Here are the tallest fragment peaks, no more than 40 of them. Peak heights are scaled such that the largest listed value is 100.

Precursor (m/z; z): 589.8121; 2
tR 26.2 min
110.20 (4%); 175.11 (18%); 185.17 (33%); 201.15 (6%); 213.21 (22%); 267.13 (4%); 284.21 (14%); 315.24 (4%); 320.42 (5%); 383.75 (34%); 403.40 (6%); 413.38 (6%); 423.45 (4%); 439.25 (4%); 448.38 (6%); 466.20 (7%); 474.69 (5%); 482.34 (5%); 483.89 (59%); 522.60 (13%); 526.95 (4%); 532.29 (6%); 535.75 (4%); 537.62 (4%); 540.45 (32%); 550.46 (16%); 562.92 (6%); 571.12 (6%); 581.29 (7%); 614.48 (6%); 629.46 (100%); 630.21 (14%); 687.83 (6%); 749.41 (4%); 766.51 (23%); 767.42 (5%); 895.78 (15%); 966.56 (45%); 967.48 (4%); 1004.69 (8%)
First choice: VLAEHPEIDR
Estimated confidence: 99%
Other contenders: none
Modified residues: none | Share of listed intensity explained: 79% | Bond coverage: 7 of 9 | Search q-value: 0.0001 | Protein match: Uncharacterized protein (BK022_05800, A0A1S1P321) | Position in protein: 56-65 | Neutral mass: 1177.610 Da | Residues whose order the peaks leave open: P6-E7, I8-D9
Interpreted peaks:
ion	m/z
y1	175.11
y3	403.40
y5	629.46
y6	766.51
y6²⁺	383.75
y7	895.78
y7²⁺	448.38
y8	966.56
y8²⁺	483.89
y9²⁺	540.45
b2	213.21
b3	284.21
b4	413.38
b5	550.46
b9	1004.69
y6-NH3	749.41
a2	185.17
H immonium	110.20
y6 13C	767.42
y8 13C	967.48

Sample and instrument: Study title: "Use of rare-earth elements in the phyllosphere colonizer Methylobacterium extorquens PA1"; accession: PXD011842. Organism(s): Methylorubrum extorquens PA1. Sample details: strain: PA1; material: bacterial cells. Peptides were generated by digestion with trypsin. Run on Orbitrap Fusion, fragmented with HCD. The fragment scans are low resolution (about ±0.5 m/z).